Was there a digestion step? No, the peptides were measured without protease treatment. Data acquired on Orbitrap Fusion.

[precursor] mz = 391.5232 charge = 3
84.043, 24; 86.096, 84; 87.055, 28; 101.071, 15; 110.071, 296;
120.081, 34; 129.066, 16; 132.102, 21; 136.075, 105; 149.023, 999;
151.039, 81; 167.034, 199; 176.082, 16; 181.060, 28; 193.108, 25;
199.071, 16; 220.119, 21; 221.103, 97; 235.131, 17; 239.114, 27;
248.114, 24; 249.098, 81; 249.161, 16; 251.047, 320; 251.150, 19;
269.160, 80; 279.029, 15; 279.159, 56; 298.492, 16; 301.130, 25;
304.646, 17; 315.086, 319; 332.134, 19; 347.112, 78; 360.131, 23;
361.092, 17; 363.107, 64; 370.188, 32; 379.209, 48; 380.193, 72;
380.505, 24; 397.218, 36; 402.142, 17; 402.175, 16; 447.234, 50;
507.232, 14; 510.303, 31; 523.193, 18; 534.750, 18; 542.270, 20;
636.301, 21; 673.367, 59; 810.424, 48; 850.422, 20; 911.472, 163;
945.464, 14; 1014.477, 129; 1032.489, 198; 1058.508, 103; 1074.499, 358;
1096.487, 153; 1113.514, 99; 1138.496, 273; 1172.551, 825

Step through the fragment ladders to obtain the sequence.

Precursor: m/z 391.5232; charge: 3+; neutral mass: 1171.548 Da.

y series, C-terminal residue first, counted from water plus a proton (19.018):
y1 132.102: +113.084 = L/I
y2 269.160: +137.058 = H
y3 397.218: +128.058 = Q
y4 510.303: +113.085 = L/I
y5 673.367: +163.064 = Y
y6 810.424: +137.057 = H
y7 911.472: +101.048 = T
y8 1058.508: +147.036 = M(+15.99)
Beyond the last y ion, up to the whole peptide (MH+): 114.05 = N

Assigned peptide NM(+15.99)THYIQHL, theoretical mass 1171.544 Da. The steps do not tell L from I, so the letters chosen there are not shown by the ladders.

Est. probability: 0.99
Labelled peaks:
y1+	132.102
y2+	269.160
y3+	397.218
y4+	510.303
y5+	673.367
y6+	810.424
y7+	911.472
y8+	1058.508
b5++	332.134
y2-H2O+	251.150
y3-H2O+	379.209
y3-NH3+	380.193
y7-H2O++	447.234
a1+	87.055
precursor-CH4SO+++	370.188
precursor+	1172.551
immonium Q-NH3	84.043
immonium L/I	86.096
immonium Q	101.071
immonium H	110.071
immonium Y	136.075